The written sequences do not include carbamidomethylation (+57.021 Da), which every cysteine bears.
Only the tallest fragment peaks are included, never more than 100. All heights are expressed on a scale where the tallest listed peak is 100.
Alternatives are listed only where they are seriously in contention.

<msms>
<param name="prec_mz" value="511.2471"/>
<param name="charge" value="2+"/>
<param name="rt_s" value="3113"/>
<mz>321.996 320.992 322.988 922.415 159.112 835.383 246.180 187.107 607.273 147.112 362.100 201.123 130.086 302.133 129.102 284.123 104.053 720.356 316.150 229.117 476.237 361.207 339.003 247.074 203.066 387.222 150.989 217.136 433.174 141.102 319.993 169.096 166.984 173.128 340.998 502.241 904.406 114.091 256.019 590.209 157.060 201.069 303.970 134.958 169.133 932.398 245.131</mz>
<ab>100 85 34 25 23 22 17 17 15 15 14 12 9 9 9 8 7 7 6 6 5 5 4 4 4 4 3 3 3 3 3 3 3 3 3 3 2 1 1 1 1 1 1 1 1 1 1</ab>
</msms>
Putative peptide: VSDIMDDVK (0.99)
Modified residues: none | Calculated mass: 1020.4798 Da | Precursor mass error: -0.1 ppm | Share of listed intensity explained: 43% | Cleavages seen: 8 of 8 | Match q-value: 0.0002 | Observed mass: 1020.480 Da | Residues whose order the peaks leave open: none
Peak identities:
104.053 → imm(M)
129.102 → y1-H2O
130.086 → y1-NH3
147.112 → y1
159.112 → a2
169.096 → b2-H2O
187.107 → b2
246.180 → y2
284.123 → b3-H2O
302.133 → b3
316.150 → internal SDI
361.207 → y3
362.100 → internal MDD
476.237 → y4
502.241 → precursor-H2O++
607.273 → y5
720.356 → y6
835.383 → y7
904.406 → y8-H2O
922.415 → y8

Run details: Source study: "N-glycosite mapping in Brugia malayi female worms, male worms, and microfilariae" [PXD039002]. Sampled organism(s): Brugia malayi. Experimental condition: material: whole worms; time: adult female; treatment: PNGase F deglycosylation in 18O water; extract: total tryptic peptides (no enrichment). Digestion enzyme: trypsin. Mass spectrometer Q Exactive, fragmentation HCD.